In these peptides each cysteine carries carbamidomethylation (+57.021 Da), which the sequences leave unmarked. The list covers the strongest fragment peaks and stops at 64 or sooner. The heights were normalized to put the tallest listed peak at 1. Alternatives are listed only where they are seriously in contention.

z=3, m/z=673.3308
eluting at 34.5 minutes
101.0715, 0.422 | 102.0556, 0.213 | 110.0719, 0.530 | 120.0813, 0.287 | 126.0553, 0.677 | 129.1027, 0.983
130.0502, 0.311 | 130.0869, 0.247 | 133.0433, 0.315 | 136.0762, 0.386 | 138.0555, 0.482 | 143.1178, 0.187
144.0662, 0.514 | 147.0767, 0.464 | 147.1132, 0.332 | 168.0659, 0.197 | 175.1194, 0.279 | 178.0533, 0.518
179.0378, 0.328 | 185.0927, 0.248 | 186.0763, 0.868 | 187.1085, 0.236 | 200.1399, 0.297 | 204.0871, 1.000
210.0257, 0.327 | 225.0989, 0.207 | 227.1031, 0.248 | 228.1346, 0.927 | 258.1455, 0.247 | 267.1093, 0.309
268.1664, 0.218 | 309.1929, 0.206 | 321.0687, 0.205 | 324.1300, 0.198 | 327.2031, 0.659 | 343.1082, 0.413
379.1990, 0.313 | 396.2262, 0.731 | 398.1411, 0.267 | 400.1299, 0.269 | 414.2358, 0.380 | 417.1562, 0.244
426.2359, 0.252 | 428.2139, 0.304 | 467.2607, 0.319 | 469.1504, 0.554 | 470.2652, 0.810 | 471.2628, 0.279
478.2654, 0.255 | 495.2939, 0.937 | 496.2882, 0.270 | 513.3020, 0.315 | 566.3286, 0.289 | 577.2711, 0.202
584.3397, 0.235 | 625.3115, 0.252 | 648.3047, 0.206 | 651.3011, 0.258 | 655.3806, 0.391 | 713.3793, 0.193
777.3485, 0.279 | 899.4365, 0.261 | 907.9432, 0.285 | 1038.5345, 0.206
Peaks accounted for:
102.0556 a1
110.0719 Imm-H
129.1027 y1-H2O
130.0869 y1-NH3
138.0555 ox HexNAc fragment
144.0662 ox HexNAc fragment
147.1132 y1
168.0659 ox HexNAc-2H2O
186.0763 ox HexNAc-H2O
187.1085 y3^2+
204.0871 ox HexNAc
228.1346 int GVA
258.1455 y2-H2O
267.1093 b2
324.1300 b3
470.2652 y4
577.2711 b6
625.3115 y6-NH3
648.3047 b7
713.3793 y7
777.3485 b8
907.9432 Y0^2+
1038.5345 y10
First choice: EHGPGVAEPEVAT(O-HexNAc1)APPEK
Confidence in the match: 0.90
Modified residues: O-linked sugar of composition HexNAc1 on T13
Elemental formula: C87H136N22O33
Theoretical neutral mass: 2016.9640 Da
Organism: Homo sapiens
Measured neutral mass: 2016.971 Da

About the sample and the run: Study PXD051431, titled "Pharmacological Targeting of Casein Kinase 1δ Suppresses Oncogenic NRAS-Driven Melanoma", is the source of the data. Taxon: Homo sapiens. Experimental condition: strain: SK-MEL-103; material: cells; treatment: bait: empty vector (FLAG-S); extract: tandem affinity purification (anti-FLAG then S-protein). Protease: trypsin. The spectra come from Q Exactive, and fragmentation was by HCD.